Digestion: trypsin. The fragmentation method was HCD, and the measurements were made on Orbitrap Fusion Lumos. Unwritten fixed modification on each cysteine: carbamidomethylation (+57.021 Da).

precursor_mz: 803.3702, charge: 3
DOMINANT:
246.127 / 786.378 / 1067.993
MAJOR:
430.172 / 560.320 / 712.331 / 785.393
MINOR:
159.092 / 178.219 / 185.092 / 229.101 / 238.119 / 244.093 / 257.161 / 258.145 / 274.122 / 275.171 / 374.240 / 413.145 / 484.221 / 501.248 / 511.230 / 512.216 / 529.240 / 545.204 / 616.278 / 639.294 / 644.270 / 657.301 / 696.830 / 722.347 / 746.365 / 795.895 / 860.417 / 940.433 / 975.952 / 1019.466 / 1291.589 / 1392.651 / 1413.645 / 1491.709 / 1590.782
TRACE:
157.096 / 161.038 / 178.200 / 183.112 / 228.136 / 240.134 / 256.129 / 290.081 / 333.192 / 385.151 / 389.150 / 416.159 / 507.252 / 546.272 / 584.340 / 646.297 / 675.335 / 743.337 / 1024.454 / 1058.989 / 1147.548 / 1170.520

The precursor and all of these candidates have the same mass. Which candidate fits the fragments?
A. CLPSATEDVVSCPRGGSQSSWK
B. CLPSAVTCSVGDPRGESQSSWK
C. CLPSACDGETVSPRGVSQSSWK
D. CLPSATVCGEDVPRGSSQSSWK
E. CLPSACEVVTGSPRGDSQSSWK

E, which is CLPSACEVVTGSPRGDSQSSWK. A count of matched b and y ions gives 9 for A, 9 for B, 10 for C, 9 for D and 20 for E.

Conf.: confident, 99%
Matched peaks:
ion	m/z
y2	333.19
y4	507.25
y6	722.35
y10	1147.55
y12	1291.59
y12²⁺	646.30
y13	1392.65
y13²⁺	696.83
y14	1491.71
y14²⁺	746.37
y15	1590.78
y15²⁺	795.90
y16²⁺	860.42
y17²⁺	940.43
y18²⁺	975.95
y19²⁺	1019.47
y20²⁺	1067.99
y20³⁺	712.33
b2	274.12
b5	529.24
b15²⁺	786.38
y20-H2O²⁺	1058.99
b5-H2O	511.23
a2	246.13
a5	501.25
internal-PS-CO	157.10
internal-PS	185.09
internal-PSA-H2O	238.12
internal-VTG-H2O	240.13
internal-PSA	256.13
internal-VTG	258.15
internal-CE	290.08
internal-CEV	389.15
internal-PSAC	416.16
internal-PSACE	545.20
internal-PSACEV	644.27
immonium W	159.09